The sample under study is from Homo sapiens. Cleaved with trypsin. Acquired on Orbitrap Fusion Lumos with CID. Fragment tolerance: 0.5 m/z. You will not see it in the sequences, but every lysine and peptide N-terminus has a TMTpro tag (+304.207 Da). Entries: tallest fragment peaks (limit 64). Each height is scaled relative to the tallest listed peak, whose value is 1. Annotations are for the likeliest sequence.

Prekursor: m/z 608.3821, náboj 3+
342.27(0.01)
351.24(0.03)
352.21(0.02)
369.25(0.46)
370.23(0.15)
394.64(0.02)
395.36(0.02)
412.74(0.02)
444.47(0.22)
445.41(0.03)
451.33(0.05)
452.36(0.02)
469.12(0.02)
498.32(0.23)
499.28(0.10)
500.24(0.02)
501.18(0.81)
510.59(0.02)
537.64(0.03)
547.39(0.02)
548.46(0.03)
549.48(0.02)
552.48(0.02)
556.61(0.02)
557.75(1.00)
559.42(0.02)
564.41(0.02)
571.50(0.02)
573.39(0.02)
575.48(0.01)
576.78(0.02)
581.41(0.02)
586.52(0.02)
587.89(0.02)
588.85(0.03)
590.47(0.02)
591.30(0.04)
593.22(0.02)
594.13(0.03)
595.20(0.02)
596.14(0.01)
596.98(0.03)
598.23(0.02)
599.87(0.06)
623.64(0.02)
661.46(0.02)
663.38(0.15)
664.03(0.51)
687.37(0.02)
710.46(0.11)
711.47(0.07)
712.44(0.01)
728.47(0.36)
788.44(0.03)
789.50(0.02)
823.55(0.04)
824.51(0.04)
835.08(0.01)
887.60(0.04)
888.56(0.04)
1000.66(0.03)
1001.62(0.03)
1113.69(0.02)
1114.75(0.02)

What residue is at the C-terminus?
Arginine (R).

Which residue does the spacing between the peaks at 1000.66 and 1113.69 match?
For a gap of 113.03, the match is leucine or isoleucine (L/I), with residue mass 113.08.

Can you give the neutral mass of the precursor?
1822.124 Da [(m/z − 1.00728) × 3].

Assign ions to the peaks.
y3 +PPR at 369.25 | y4 +E at 498.32 | y6 +VL at 710.46 | y7 +L at 823.55 | b4 at 788.44 | b5 +V at 887.60 | b5^2 at 444.47 | b6 +L at 1000.66 | b6^2 at 501.18 | b7 +L at 1113.69 | b7^2 at 557.75 | b9^2 +VL at 663.38 | y3-18 at 351.24 | y10-18^2 at 573.39 | b7-18^2 at 548.46 | y3 13C at 370.23 | y4 13C at 499.28

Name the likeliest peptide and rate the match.
LLEQVLLVLEPPR, 99%

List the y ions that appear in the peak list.
y3, y4, y6 and y7.

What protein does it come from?
Nucleolar protein 9 (NOP9, Q86U38), residues 331 to 343.

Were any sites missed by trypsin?
No site was missed.

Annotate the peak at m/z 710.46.
m/z 710.46 is labelled y6, which refers to the last 6 residues (VLEPPR), charge 1+.